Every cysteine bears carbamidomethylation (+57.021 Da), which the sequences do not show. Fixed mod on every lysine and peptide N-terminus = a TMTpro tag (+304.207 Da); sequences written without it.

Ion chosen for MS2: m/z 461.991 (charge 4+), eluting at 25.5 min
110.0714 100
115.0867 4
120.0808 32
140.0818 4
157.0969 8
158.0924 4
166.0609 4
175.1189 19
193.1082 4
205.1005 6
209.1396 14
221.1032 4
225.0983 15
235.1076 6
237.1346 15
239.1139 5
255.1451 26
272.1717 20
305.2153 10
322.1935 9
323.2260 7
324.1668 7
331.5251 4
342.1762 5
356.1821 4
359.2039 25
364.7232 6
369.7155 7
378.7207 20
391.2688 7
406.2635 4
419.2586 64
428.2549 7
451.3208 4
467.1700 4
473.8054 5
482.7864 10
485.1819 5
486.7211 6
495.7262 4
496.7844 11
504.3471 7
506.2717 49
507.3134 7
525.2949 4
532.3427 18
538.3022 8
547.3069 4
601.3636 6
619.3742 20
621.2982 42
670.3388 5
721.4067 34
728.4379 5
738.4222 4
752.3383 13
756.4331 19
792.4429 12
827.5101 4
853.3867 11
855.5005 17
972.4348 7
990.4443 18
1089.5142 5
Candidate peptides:
#1 NISHVHTMDFSPR (99%)
Formula: C74[13C]7H126N22[15N]2O23S | Explained intensity: 83% | Cleavages seen: 12 of 12 | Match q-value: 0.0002 | From protein: U3 small nucleolar RNA-associated protein 18 homolog (UTP18, Q9Y5J1) | Location: 520-532 | Protein's organism: Homo sapiens | Measured neutral mass: 1843.935 Da | Stretches of unproven order: none
Ion assignments: y1 175.12, y2 272.17, y3 359.20, y4 506.27, y5 621.30, y6 752.34, y7 853.39, y8 990.44, y8^2+ 495.73, y9 1089.51, b1 419.26, b2 532.34, b3 619.37, b4 756.43, b4^2+ 378.72, b5 855.50, b5^2+ 428.25, b6^2+ 496.78, b6^3+ 331.53, b7^2+ 547.31, b9^2+ 670.34, y1-NH3 158.09, y2-NH3 255.15, y3-NH3 342.18, y8-H2O 972.43, y8-H2O^2+ 486.72, b3-H2O 601.36, b4-H2O 738.42, b4-H2O^2+ 369.72, b7-H2O^2+ 538.30, a2 504.35, a4 728.44, a5 827.51, int. HV-CO 209.14, int. HT-H2O 221.10, int. SH 225.10, int. FS 235.11, int. HV 237.13, int. HT 239.11, int. SHV 324.17, int. HTMD 485.18, imm. H 110.07, imm. F 120.08, whole tag 305.22

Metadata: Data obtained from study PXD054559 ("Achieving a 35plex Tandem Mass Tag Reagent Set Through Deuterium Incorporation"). The material is from Homo sapiens. Sample conditions: material: cells. The proteins underwent trypsin digestion. Fragmentation technique: HCD.